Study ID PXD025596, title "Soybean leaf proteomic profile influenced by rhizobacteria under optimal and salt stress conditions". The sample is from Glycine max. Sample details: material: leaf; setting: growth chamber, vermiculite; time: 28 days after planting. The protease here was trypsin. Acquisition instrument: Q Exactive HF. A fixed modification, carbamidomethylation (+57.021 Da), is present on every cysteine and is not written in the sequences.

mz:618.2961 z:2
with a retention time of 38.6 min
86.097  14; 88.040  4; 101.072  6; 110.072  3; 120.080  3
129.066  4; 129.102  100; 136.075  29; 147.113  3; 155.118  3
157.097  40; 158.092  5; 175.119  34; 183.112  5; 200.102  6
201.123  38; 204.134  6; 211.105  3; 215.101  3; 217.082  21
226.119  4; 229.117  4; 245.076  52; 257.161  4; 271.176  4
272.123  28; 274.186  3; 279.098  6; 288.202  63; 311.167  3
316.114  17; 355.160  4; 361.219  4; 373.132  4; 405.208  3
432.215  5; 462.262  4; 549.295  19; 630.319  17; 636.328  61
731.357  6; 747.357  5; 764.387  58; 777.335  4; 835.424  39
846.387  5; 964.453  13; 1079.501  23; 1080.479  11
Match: GVDEAQSSTSVR
Estimated confidence: 99%
Calculated mass: 1234.5790 Da | Taxon: Glycine max | Order taken from the database: G1-V2
Peak assignments: 175.119 (y1), 274.186 (y2), 361.219 (y3), 462.262 (y4), 549.295 (y5), 636.328 (y6), 764.387 (y7), 835.424 (y8), 1079.501 (y10), 157.097 (b2), 272.123 (b3), 158.092 (y1-NH3), 257.161 (y2-NH3), 747.357 (y7-NH3), 129.102 (a2), 200.102 (int(AQ)), 215.101 (int(VD)), 217.082 (int(DE-CO)), 245.076 (int(DE)), 316.114 (int(DEA)), 88.040 (immonium D), 101.072 (immonium Q)